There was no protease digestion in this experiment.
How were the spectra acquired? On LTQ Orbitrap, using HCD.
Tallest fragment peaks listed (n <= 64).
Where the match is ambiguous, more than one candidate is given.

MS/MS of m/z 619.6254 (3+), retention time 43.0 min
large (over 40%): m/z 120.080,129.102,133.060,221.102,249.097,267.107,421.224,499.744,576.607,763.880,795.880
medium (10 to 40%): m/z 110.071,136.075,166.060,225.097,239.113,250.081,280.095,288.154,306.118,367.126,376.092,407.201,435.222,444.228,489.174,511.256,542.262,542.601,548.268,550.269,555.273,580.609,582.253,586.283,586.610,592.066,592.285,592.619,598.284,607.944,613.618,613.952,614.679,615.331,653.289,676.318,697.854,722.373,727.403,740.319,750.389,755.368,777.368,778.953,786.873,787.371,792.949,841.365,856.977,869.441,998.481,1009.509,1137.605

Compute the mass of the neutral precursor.
The m/z less the proton mass (1.00728), all multiplied by 3, is 1855.854 Da.

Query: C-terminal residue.
N = asparagine.

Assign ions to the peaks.
133.060: y_1, 280.095: y_2, 367.126: y_3, 582.253: y_5, 653.289: y_6, 740.319: y_7, 841.365: y_8, 795.880: y_14^2, 576.607: y_15^3, 267.107: b_2, 444.228: b_7^2, 676.318: y_7-CH4SO, 777.368: y_8-CH4SO, 763.880: y_14-CH4SO^2, 786.873: y_14-H2O^2, 787.371: y_14-NH3^2, 249.097: b_2-H2O, 306.118: b_3-H2O, 288.154: b_5-H2O^2, 722.373: b_6-H2O, 869.441: b_7-H2O, 435.222: b_7-H2O^2, 998.481: b_8-H2O, 499.744: b_8-H2O^2, 550.269: b_9-H2O^2, 239.113: a_2, 598.284: precursor-CH4SO^3, 613.618: precursor-H2O^3, 613.952: precursor-NH3^3, 110.071: immonium H, 120.080: immonium F

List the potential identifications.
EHGIRFFETSAKSSM[+15.9949]N
Assignment confidence: firm, 99%